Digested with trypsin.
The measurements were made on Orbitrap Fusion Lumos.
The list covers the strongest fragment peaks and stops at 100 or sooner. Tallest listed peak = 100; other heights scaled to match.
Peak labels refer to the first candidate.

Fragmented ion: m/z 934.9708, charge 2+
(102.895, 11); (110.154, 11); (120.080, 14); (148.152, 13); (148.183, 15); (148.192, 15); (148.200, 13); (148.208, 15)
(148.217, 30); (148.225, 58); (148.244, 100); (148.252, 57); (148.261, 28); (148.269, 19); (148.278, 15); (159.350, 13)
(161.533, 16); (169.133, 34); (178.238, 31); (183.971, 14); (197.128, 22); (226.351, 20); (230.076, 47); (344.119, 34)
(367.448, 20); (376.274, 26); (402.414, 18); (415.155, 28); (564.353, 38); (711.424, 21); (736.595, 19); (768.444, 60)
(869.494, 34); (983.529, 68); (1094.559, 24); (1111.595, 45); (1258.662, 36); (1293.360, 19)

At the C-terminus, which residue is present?
Lysine, i.e. K.

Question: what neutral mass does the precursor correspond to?
Neutral mass: 1867.927 Da; formula: (m/z − 1.00728) × 2.

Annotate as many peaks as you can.
120.080: F immonium | 169.133: PV-CO internal | 197.128: PV internal | 230.076: b2 | 344.119: b3 | 376.274: y1 | 415.155: b4 | 564.353: y3 | 711.424: y4 | 768.444: y5 | 869.494: y6 | 983.529: y7 | 1094.559: y8-NH3 | 1111.595: y8 | 1258.662: y9

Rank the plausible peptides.
1. NDNAPVFQNTGFSTK(+229.16), 99%